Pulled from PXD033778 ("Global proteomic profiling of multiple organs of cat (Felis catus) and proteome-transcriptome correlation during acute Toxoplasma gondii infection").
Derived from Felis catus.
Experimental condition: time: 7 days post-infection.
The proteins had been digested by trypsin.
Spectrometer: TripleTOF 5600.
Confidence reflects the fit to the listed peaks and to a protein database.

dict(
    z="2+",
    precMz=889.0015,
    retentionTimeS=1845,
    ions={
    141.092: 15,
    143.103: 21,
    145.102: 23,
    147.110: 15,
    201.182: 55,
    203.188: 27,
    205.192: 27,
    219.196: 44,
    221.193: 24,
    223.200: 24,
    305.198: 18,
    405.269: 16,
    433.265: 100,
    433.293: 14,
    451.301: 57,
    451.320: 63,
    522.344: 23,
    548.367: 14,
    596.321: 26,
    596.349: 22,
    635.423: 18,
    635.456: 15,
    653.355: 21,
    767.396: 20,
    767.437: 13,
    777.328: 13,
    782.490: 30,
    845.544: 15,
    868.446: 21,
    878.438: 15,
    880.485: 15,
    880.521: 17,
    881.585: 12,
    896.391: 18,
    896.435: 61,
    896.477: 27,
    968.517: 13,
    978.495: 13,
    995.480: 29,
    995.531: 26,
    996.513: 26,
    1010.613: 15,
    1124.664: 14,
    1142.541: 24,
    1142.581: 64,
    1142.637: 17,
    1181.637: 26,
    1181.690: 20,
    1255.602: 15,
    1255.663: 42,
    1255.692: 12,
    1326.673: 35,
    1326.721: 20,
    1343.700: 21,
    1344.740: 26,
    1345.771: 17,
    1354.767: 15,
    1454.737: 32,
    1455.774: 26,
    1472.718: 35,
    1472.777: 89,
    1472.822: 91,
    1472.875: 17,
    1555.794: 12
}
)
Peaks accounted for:
m/z 451.320: y1 +K(+304.21)
m/z 881.585: y5
m/z 1010.613: y6 +E
m/z 1124.664: y7 +N
m/z 1181.690: y8 +G
m/z 1344.740: y9 +Y
m/z 433.265: b1 +(+304.21)-Q
m/z 653.355: b3 +YG
m/z 767.396: b4 +N
m/z 896.435: b5 +E
m/z 1142.581: b7 +VF
m/z 1255.663: b8 +L
m/z 1326.721: b9 +A
m/z 878.438: b5-H2O
m/z 978.495: b6-NH3
m/z 405.269: a1
m/z 868.446: a5
m/z 880.485: precursor-NH3++
Candidate: (+304.21)-QYGNEVFLAK(+304.21)
ID confidence: high
Calculated mass: 1776.0031 Da | Precursor mass error: -8.3 ppm | Share of listed intensity explained: 32% | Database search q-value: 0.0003 | Protein's organism: Felis catus | Order not shown by the fragments: V6-F7